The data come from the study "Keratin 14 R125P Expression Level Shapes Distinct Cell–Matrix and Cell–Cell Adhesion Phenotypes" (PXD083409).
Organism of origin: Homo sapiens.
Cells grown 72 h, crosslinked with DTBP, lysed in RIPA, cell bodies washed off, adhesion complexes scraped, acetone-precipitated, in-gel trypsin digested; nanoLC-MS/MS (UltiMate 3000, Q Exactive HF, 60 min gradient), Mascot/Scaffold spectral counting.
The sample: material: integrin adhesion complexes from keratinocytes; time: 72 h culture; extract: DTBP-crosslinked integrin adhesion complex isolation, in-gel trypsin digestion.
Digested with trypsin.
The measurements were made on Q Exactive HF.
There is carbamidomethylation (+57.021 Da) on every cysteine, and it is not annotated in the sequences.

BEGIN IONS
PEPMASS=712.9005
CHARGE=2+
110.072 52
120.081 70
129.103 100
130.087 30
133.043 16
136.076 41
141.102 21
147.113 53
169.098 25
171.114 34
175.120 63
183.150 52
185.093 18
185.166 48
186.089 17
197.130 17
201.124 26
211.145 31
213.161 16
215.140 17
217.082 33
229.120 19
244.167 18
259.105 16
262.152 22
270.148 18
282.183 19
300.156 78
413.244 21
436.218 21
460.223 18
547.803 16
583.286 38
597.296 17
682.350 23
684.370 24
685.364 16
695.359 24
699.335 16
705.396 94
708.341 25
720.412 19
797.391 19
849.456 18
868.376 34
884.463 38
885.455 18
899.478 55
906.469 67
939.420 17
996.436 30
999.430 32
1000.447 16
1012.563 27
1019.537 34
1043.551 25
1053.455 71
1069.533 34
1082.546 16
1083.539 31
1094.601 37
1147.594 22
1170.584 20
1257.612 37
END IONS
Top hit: LGELLGHPSFQVK (high)
PTMs: none | Molecular formula: C66H105N17O18 | Mass error: +2.9 ppm | Intensity explained: 32% | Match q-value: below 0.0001 | Source protein: Nucleolar complex protein 4 homolog (NOC4L, Q9BVI4) | Residues: 103-115 | Order not fixed by the main ion series: L1-G2, G6-H7, P8-V12
Marked peaks:
| m/z | ion |
|---|---|
| 147.113 | y1 |
| 705.396 | y6 |
| 899.478 | y8 |
| 1012.563 | y9 |
| 171.114 | b2 |
| 300.156 | b3 |
| 413.244 | b4 |
| 720.412 | b7 |
| 129.103 | y1-H2O |
| 130.087 | y1-NH3 |
| 460.223 | int(PSFQ) |
| 110.072 | immonium H |
| 120.081 | immonium F |